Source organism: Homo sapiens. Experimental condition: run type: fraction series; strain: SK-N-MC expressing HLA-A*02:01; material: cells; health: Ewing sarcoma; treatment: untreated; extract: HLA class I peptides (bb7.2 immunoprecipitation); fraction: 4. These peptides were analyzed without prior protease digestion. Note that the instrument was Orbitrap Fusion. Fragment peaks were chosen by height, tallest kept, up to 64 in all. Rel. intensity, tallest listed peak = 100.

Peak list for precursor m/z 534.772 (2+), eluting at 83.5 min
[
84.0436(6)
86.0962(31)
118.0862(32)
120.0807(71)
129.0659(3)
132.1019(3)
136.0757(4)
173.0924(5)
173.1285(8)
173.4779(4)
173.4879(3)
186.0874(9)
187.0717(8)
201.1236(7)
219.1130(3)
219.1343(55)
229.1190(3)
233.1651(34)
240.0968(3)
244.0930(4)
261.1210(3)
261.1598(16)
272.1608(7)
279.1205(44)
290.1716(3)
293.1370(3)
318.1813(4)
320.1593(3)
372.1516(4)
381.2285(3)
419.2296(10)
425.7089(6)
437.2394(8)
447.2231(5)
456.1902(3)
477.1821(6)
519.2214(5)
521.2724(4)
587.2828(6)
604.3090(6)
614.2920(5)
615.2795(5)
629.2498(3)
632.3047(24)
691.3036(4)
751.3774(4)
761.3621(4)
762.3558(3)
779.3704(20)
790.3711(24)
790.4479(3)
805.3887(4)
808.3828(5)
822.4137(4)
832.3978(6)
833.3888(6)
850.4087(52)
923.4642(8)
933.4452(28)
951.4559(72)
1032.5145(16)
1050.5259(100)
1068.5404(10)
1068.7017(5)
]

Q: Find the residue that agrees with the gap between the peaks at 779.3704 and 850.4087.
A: The peaks are 71.0383 apart, matching alanine (A) with residue mass 71.0371.

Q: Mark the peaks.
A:
mz,ion
84.0436,Imm-E-18
86.0962,Imm-L/I
118.0862,y1
120.0807,Imm-F
173.0924,internal AT
186.0874,internal GQ
187.0717,internal GE
201.1236,y2-18
219.1130,internal FA
219.1343,y2
233.1651,a2
244.0930,internal GEG
261.1598,b2
272.1608,y3-18
290.1716,y3
318.1813,b3
320.1593,internal FAT
372.1516,internal GEGQ
419.2296,y4-18
437.2394,y4
447.2231,b4
604.3090,y6-18
614.2920,b6-18
615.2795,b6-17
632.3047,b6
751.3774,a7
761.3621,b7-18
779.3704,b7
790.3711,y8-18
808.3828,y8
822.4137,a8
832.3978,b8-18
833.3888,b8-17
850.4087,b8
923.4642,a9
933.4452,b9-18
951.4559,b9
1068.5404,p

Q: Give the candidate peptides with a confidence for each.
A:
* FLGEGQFATV | very strong, 99%

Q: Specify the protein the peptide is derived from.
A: Cyclin-dependent kinase 7 (CDK7, P50613), residues 17 to 26.

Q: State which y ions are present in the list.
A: y1, y2, y3, y4 and y8.